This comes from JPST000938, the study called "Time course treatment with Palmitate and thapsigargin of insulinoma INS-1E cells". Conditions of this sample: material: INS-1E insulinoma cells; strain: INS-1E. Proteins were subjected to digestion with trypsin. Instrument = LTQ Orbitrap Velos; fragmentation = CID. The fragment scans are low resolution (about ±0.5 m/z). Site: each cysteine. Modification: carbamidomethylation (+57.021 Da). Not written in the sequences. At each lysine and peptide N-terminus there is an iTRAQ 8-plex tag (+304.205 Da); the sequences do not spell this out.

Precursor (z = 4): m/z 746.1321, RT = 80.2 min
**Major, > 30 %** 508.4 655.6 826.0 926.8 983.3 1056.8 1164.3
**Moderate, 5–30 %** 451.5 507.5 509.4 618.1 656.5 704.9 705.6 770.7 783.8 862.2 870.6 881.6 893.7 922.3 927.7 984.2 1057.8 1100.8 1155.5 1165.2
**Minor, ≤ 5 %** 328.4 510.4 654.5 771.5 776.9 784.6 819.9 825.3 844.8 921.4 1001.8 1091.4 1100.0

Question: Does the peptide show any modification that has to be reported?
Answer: No reportable modification.

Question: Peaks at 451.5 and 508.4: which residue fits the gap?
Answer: Difference 56.9, in line with glycine (G) (residue mass 57.0).

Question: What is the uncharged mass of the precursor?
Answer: 2980.499 Da, from (m/z − 1.00728) × 4.

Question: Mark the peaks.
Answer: {"451.5": "y(1) +K", "508.4": "y(2) +G", "655.6": "y(3) +F", "328.4": "y(3)^2", "870.6": "y(5) +SQ", "1001.8": "y(14)^2", "881.6": "b(5)", "862.2": "b(12)^2", "926.8": "b(13)^2 +E", "983.3": "b(14)^2 +L", "1056.8": "b(15)^2 +F", "1164.3": "b(17)^2 +SQ", "783.8": "y(4) or b(11)^2", "509.4": "y(2) 13C", "656.5": "y(3) 13C"}

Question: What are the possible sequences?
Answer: NFGEEVDDENLRELFSQFGK
Probability correct: 0.99

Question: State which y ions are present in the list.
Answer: y1, y2, y3, y5 and y14.

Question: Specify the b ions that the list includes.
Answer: b5, b12, b13, b14, b15 and b17.